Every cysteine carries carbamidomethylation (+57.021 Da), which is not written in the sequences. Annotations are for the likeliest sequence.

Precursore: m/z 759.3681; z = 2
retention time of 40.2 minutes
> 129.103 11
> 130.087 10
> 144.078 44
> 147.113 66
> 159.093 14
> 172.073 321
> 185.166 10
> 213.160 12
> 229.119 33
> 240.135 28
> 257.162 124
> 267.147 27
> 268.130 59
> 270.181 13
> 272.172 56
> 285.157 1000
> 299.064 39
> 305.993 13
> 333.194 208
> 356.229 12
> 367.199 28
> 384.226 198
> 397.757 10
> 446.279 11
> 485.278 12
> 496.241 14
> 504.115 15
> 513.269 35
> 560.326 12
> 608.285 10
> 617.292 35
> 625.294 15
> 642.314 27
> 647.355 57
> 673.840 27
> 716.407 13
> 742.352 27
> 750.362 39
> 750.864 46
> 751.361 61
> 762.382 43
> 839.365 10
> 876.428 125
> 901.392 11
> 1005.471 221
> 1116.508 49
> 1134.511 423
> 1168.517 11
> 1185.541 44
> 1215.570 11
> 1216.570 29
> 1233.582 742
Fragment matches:
| m/z | ion |
|---|---|
| 147.113 | y1 |
| 333.194 | y2 |
| 446.279 | y3 |
| 560.326 | y4 |
| 647.355 | y5 |
| 762.382 | y6 |
| 876.428 | y7 |
| 1005.471 | y8 |
| 1134.511 | y9 |
| 1233.582 | y10 |
| 617.292 | y10^2 |
| 673.840 | y11^2 |
| 172.073 | b2 |
| 285.157 | b3 |
| 384.226 | b4 |
| 513.269 | b5 |
| 642.314 | b6 |
| 1185.541 | b11 |
| 129.103 | y1-H2O |
| 130.087 | y1-NH3 |
| 1116.508 | y9-H2O |
| 1215.570 | y10-H2O |
| 608.285 | y10-H2O^2 |
| 267.147 | b3-H2O |
| 268.130 | b3-NH3 |
| 367.199 | b4-NH3 |
| 496.241 | b5-NH3 |
| 1168.517 | b11-NH3 |
| 144.078 | a2 |
| 257.162 | a3 |
| 356.229 | a4 |
| 485.278 | a5 |
| 750.362 | parent-H2O^2 |
| 185.166 | int IV-CO |
| 213.160 | int IV |
| 229.119 | int VE |
| 270.181 | int GIV |
| 159.093 | imm W |
| 750.864 | parent-H2O^2+i |
| 751.361 | parent-H2O^2+2i |
Candidates, best first:
1. NGIVEENDSNIWK: secure
Modified residues: none | Calculated mass: 1516.7158 Da | Bond coverage: 11 of 12 | Source protein: Transmembrane protein 182 (TMEM182, Q6ZP80) | Position in protein: 62-74 | Species: Homo sapiens | Precursor neutral mass: 1516.722 Da | Order not shown by the fragments: N1-G2

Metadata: Taxonomy: Homo sapiens. Fragmentation: HCD.